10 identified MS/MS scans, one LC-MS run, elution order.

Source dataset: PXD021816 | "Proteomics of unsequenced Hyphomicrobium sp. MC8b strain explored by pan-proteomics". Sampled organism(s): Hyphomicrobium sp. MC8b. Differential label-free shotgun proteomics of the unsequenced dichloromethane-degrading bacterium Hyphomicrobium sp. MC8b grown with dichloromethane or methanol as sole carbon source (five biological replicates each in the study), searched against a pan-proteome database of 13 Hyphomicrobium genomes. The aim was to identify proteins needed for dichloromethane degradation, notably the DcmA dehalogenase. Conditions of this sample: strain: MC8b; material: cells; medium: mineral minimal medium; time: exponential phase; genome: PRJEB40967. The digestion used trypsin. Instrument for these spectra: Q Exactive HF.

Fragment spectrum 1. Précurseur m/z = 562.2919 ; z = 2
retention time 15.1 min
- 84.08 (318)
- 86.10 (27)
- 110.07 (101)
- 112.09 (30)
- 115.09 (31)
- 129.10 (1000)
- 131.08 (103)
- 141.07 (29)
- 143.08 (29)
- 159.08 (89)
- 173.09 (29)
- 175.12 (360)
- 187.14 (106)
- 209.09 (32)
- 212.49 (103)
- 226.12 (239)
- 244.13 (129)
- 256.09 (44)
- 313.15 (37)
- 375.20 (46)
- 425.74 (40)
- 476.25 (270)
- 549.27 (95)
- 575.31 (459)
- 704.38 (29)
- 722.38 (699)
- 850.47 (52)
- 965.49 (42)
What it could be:
1. ASDKFVTAER | 99%
Error: +2.1 ppm
Neutral mass: 1122.569 Da
Annotation:
84.08	immonium K-NH3
112.09	immonium R-NH3
131.08	a2
141.07	b2-H2O
159.08	b2
173.09	internal-TA
175.12	y1
244.13	internal-DK
256.09	b3-H2O
375.20	y3
425.74	y7²⁺
476.25	y4
549.27	b5
575.31	y5
704.38	y6-H2O
722.38	y6
850.47	y7
965.49	y8

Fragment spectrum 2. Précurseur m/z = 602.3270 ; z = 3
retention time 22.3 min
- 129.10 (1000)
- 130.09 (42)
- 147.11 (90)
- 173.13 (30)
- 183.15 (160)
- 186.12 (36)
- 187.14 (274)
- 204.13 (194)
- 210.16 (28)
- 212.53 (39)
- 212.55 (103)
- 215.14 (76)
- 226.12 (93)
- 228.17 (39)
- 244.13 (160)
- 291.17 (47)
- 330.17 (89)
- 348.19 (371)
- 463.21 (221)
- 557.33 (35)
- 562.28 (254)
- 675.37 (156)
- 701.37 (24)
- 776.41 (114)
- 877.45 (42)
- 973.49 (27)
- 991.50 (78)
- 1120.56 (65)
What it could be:
1. KVTIDKENTTIVDGSGK | 99%
Error: +0.8 ppm
Neutral mass: 1803.959 Da
Annotation:
129.10	y1-H2O
130.09	y1-NH3
147.11	y1
186.12	y2-H2O
187.14	internal-TI-CO
204.13	y2
210.16	b2-H2O
215.14	internal-TI
228.17	b2
244.13	internal-DK
291.17	y3
330.17	y4-H2O
348.19	y4
463.21	y5
557.33	b5
562.28	y6
675.37	y7
776.41	y8
877.45	y9
973.49	y10-H2O
991.50	y10

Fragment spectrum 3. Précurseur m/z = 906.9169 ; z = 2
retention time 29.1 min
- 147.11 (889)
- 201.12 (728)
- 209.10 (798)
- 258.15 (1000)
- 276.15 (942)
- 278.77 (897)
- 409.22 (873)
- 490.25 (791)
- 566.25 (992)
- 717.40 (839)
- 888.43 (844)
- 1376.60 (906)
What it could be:
1. DIAHEETEAQAQDVEK | 90%
Error: +1.0 ppm
Neutral mass: 1811.819 Da
Annotation:
147.11	y1
201.12	a2
209.10	internal-AH
258.15	y2-H2O
276.15	y2
490.25	y4
566.25	b5
888.43	y8
1376.60	y12

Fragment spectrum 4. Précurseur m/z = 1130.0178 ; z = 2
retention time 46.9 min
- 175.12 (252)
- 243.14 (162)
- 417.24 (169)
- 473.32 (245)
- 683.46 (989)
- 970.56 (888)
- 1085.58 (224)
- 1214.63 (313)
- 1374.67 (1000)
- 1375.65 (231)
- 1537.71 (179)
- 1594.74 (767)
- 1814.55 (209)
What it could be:
1. IEDGSYGYC[+57.0215]EDTGEPIGLKR | 99%
Error: +2.2 ppm
Neutral mass: 2258.021 Da
Annotation:
175.12	y1
243.14	b2
473.32	y4
683.46	y6
970.56	y9
1085.58	y10
1214.63	y11
1374.67	y12
1537.71	y13
1594.74	y14

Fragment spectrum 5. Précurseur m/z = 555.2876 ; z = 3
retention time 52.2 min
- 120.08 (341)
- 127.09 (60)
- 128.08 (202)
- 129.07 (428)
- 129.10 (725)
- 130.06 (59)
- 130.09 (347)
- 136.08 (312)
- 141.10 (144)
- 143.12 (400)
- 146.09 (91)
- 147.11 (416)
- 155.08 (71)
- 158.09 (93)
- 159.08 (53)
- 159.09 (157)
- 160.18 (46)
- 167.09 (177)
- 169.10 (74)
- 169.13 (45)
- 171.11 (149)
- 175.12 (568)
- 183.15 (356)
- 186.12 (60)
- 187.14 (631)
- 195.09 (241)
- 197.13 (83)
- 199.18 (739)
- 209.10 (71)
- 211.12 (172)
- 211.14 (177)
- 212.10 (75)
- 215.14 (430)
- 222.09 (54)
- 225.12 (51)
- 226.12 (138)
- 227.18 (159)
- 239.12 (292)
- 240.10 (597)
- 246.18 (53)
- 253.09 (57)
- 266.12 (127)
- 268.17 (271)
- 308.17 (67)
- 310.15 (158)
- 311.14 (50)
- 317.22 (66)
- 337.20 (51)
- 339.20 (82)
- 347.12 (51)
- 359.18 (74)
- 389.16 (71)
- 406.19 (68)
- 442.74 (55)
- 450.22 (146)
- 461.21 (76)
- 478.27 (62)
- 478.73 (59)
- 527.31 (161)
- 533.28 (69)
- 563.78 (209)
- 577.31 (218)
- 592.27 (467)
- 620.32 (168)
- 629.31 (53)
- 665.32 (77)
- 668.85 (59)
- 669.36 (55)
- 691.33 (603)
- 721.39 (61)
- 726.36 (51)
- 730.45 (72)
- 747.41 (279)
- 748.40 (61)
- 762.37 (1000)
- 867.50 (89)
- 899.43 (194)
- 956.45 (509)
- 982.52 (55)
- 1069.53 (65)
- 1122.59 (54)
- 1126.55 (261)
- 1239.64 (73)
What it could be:
1. QQAPLGLGHAVWC[+57.0215]AR | 99%
Error: -0.2 ppm
Neutral mass: 1662.841 Da
Annotation:
141.10	internal-AP-CO
143.12	internal-LG-CO
158.09	y1-NH3
159.09	immonium W
167.09	internal-GH-CO
169.10	internal-AP
171.11	internal-LG
175.12	y1
183.15	internal-PL-CO
195.09	internal-GH
209.10	internal-HA
211.14	internal-PL
239.12	b2-H2O
240.10	b2-NH3
266.12	internal-GHA
268.17	internal-PLG
308.17	internal-LGH
310.15	b3-H2O
311.14	b3-NH3
339.20	internal-APLG
347.12	internal-WC[+57.0215]
389.16	y3-NH3
406.19	y3
442.74	b9-H2O²⁺
450.22	y7²⁺
478.73	y8²⁺
563.78	y10²⁺
577.31	b6-H2O
592.27	y4
620.32	y11²⁺
668.85	y12²⁺
691.33	y5
747.41	b8-H2O
748.40	b8-NH3
762.37	y6
899.43	y7
956.45	y8
1069.53	y9
1126.55	y10
1239.64	y11

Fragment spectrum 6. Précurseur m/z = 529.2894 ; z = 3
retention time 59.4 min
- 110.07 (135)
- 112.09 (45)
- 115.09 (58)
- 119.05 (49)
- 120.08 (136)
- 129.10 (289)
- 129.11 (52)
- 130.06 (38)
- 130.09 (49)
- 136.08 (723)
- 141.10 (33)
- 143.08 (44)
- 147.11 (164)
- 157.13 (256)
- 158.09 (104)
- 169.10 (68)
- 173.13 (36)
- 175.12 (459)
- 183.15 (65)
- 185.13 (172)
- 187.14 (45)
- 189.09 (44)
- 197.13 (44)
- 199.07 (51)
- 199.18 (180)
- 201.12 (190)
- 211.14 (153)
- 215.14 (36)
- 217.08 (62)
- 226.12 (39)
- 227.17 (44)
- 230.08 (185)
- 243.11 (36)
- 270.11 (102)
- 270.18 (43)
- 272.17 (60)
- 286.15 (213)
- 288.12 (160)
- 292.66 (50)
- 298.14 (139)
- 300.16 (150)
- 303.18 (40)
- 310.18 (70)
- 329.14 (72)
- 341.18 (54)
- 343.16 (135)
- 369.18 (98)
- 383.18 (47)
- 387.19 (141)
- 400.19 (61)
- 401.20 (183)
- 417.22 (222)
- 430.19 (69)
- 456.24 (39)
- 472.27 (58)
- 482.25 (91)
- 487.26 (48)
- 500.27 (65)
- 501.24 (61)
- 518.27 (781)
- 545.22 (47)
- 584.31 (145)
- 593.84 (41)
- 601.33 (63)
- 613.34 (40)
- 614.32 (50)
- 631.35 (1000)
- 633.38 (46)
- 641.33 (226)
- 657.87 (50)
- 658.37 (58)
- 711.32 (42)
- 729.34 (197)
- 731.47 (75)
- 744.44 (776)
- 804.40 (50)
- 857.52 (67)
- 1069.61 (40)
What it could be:
1. IADTVNDIIITNQR | 99%
Error: -0.5 ppm
Neutral mass: 1584.846 Da
Annotation:
112.09	immonium R-NH3
129.11	immonium R
157.13	a2
158.09	y1-NH3
173.13	internal-TV-CO
175.12	y1
185.13	b2
187.14	internal-IT-CO
189.09	internal-DT-CO
197.13	internal-IT-H2O
199.07	internal-DT-H2O
199.18	internal-II-CO
201.12	internal-TV
215.14	internal-IT
217.08	internal-DT
227.17	internal-II
230.08	internal-ND
243.11	internal-NQ
270.11	internal-ADT-H2O
286.15	y2-NH3
288.12	internal-ADT
300.16	b3
303.18	y2
329.14	internal-VND
343.16	internal-NDI
387.19	internal-ADTV
400.19	y3-NH3
401.20	b4
417.22	y3
430.19	internal-DTVN
472.27	a5
482.25	b5-H2O
500.27	b5
501.24	y4-NH3
518.27	y4
613.34	y5-H2O
631.35	y5
729.34	b7
744.44	y6
857.52	y7

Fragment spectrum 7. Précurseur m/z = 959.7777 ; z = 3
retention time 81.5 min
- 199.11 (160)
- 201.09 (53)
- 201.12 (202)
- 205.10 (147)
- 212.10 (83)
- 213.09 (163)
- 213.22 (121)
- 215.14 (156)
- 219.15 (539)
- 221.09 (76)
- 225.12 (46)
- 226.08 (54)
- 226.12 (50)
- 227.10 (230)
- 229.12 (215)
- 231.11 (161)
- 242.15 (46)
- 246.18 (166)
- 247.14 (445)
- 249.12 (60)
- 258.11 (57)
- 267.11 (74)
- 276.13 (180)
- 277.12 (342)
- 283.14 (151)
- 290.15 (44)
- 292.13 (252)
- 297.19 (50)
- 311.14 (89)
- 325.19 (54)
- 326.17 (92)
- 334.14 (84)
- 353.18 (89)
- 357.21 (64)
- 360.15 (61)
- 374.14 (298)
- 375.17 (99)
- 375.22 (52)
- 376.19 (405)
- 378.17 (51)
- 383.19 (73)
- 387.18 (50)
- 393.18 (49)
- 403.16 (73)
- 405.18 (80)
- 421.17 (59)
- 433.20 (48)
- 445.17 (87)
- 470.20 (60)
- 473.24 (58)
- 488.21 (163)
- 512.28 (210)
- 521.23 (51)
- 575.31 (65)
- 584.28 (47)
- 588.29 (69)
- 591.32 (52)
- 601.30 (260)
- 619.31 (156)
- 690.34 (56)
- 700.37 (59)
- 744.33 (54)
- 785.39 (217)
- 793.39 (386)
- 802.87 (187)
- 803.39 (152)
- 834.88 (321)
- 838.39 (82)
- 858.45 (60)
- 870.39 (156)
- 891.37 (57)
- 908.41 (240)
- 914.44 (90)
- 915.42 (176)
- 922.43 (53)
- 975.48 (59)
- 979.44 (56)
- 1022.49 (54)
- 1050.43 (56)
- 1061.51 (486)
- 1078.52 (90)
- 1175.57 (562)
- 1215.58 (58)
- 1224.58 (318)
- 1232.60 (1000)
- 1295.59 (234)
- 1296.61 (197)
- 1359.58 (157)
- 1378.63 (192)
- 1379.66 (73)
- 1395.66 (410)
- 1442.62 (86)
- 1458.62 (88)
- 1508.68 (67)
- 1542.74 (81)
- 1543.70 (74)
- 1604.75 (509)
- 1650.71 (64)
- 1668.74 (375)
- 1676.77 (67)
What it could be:
1. AGFETLVEAGYAPEM[+15.9949]AYFEC[+57.0215]LHEVK | 99%
Error: +2.6 ppm
Neutral mass: 2876.311 Da
Annotation:
246.18	y2
258.11	internal-EAG
276.13	b3
292.13	internal-AGY
334.14	internal-GFE
357.21	y3-H2O
360.15	internal-FET-H2O
374.14	internal-PEM[+15.9949]
375.22	y3
378.17	internal-FET
405.18	b4
421.17	internal-EAGY
445.17	internal-APEM[+15.9949]
488.21	b5-H2O
512.28	y4
591.32	a6
601.30	b6-H2O
619.31	b6
700.37	b7-H2O
785.39	y6
802.87	y13-CH4SO²⁺
834.88	y13²⁺
838.39	y14-CH4SO²⁺
870.39	y14²⁺
914.44	y7
975.48	b10
1061.51	y8
1224.58	y9
1295.59	y10
1442.62	y11
1604.75	y13-CH4SO
1650.71	y13-H2O
1668.74	y13
Likely interfering peptide: FVEFYGPGLDSMTLADR/2 at m/z 959.46, with b2 247.14, y2 290.15, b3 376.19, y7 793.39, y8 908.41, y10 1078.52, y11 1175.57, y12 1232.60, y13 1395.66

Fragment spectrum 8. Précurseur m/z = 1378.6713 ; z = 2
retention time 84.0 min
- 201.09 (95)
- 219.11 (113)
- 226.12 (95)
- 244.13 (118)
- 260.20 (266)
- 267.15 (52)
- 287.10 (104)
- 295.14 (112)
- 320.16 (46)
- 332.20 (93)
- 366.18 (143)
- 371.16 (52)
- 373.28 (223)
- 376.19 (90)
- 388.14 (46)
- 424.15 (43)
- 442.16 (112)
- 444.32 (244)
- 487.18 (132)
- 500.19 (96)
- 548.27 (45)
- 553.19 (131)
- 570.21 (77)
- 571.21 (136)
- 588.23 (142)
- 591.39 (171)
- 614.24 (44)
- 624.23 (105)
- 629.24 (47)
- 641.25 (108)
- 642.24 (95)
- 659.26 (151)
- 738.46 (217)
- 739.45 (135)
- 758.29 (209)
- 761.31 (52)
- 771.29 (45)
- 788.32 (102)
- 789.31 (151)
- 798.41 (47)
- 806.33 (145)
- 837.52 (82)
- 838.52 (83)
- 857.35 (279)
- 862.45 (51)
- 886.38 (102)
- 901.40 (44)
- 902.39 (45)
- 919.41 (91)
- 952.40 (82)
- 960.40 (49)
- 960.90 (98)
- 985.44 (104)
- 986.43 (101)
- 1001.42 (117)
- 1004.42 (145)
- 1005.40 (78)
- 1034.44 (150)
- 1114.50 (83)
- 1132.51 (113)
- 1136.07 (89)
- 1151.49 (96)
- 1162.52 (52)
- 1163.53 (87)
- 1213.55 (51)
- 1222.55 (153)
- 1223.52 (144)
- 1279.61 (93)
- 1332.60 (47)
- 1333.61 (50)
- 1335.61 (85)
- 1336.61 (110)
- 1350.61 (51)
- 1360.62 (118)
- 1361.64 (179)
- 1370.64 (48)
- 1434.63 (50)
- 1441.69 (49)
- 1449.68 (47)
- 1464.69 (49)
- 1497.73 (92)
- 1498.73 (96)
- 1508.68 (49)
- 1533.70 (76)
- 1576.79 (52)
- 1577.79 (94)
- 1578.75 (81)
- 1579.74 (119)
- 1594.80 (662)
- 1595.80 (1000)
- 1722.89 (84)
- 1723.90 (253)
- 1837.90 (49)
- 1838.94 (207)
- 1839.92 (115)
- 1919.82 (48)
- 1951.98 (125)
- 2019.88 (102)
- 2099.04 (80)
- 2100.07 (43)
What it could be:
1. AENGDTAFLDKPGSEEEEVFFALLK | 99%
Error: +1.9 ppm
Neutral mass: 2755.328 Da
Annotation:
201.09	b2
260.20	y2
287.10	internal-NGD
320.16	internal-TAF
332.20	internal-AFL
366.18	internal-FFA
371.16	internal-PGSE
373.28	y3
376.19	internal-FLD
388.14	internal-NGDT
444.32	y4
487.18	b5
500.19	internal-PGSEE
570.21	b6-H2O
571.21	b6-NH3
588.23	b6
591.39	y5
629.24	internal-PGSEEE
641.25	b7-H2O
642.24	b7-NH3
659.26	b7
738.46	y6
788.32	b8-H2O
789.31	b8-NH3
806.33	b8
837.52	y7
838.52	y7 13C
901.40	b9-H2O
902.39	b9-NH3
919.41	b9
960.40	b18²⁺
960.90	b18²⁺ 13C
1001.42	b19-NH3²⁺
1034.44	b10
1162.52	b11
1497.73	y13
1498.73	y13 13C
1576.79	y14-H2O
1577.79	y14-NH3
1594.80	y14
1595.80	y14 13C
1722.89	y15
1837.90	y16
1919.82	b18

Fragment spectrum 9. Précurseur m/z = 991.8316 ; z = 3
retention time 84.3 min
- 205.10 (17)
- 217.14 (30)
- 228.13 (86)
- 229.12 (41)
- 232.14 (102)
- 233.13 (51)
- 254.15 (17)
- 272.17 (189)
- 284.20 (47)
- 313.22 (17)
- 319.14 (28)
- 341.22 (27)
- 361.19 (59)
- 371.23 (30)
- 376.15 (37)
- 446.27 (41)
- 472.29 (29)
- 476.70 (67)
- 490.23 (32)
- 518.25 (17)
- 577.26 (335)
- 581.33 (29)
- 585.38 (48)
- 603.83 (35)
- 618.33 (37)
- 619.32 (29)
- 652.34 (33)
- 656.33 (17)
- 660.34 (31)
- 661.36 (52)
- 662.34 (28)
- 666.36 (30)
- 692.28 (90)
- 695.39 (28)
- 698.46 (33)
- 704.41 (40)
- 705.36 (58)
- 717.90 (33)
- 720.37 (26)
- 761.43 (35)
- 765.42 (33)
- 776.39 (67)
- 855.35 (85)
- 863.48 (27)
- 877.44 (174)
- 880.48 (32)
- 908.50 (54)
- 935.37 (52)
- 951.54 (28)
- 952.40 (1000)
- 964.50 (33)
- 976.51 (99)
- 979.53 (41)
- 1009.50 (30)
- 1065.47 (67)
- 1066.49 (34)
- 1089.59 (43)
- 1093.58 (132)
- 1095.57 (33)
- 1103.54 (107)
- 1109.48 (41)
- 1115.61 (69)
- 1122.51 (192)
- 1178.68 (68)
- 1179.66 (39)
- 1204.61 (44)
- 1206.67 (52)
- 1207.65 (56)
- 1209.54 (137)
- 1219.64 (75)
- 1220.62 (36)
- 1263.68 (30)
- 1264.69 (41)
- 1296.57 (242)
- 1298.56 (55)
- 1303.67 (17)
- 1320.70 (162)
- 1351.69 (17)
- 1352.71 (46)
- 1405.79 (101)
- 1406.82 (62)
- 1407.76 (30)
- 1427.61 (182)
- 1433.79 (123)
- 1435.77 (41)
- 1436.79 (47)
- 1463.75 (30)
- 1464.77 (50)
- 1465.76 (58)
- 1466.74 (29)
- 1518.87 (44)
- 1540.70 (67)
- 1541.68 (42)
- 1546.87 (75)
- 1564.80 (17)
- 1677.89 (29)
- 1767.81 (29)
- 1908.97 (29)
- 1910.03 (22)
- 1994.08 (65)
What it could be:
1. YRTLGLGFANIGGLLMSEGIP[+15.9949]YDSAEGR | 90%
2. YRTLGLGFANIGGLLM[+15.9949]SEGIPYDSAEGR | 10%
Positional isomers that this scan does not fully resolve.
Error: +0.9 ppm
Neutral mass: 2972.473 Da
Annotation (top candidate):
228.13	internal-GLG
232.14	y2
284.20	internal-LGL
341.22	internal-LGLG
361.19	y3
603.83	b11²⁺
652.34	b13-NH3²⁺
704.41	b6
761.43	b7
765.42	b15-NH3²⁺
908.50	b8
951.54	a9
979.53	b9
1093.58	b10
1206.67	b11
1209.54	y11
1263.68	b12
1264.69	b12 13C
1296.57	y12
1303.67	b13-NH3
1320.70	b13
1405.79	a14
1427.61	y13
1433.79	b14
1518.87	a15
1540.70	y14
1546.87	b15
1677.89	b16
1767.81	y17

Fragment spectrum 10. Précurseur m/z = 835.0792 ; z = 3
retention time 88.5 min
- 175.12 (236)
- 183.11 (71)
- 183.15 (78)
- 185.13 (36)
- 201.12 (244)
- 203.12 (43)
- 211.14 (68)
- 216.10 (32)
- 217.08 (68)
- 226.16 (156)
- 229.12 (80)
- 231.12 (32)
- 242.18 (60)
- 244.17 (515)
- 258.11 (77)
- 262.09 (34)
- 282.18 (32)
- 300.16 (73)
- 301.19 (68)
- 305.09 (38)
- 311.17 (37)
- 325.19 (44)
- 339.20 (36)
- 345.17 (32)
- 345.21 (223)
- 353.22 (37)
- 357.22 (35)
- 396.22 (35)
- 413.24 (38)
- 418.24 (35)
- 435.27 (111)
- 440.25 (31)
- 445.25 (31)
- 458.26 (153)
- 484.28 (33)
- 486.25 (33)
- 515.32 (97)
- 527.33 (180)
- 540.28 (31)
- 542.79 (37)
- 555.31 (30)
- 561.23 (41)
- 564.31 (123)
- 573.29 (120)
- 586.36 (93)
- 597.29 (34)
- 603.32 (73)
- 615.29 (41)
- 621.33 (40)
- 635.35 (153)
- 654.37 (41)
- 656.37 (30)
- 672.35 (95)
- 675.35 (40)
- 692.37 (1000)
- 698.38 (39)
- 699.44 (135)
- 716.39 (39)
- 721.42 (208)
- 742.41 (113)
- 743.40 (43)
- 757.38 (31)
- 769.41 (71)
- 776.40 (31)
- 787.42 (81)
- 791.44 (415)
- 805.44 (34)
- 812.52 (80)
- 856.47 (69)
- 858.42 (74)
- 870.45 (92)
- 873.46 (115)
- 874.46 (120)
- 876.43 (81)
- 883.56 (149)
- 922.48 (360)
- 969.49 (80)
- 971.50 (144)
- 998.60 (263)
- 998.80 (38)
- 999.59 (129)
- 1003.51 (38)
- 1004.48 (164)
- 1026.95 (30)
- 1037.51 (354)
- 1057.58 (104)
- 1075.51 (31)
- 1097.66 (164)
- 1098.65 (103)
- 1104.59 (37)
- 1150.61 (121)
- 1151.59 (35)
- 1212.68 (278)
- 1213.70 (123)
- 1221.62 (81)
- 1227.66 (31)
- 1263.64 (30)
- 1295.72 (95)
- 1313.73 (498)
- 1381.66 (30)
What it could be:
1. LGTSYVLASETC[+57.0215]ALDMVGAEFLR | 90%
2. LGTSVYLASETC[+57.0215]ALDMVGAEFLR | 10%
Two adjacent residues could be the other way round.
Error: +0.9 ppm
Neutral mass: 2502.216 Da
Annotation (top candidate):
175.12	y1
244.17	a3
258.11	internal-GAE
300.16	internal-ALD
396.22	y7²⁺
418.24	y3-NH3
435.27	y3
564.31	y4
603.32	b6-H2O
621.33	b6
635.35	y5
675.35	y6-NH3
692.37	y6
716.39	b7-H2O
791.44	y7
805.44	b8
874.46	b9-H2O
922.48	y8
1003.51	b10-H2O
1037.51	y9
1150.61	y10
1221.62	y11
1381.66	y12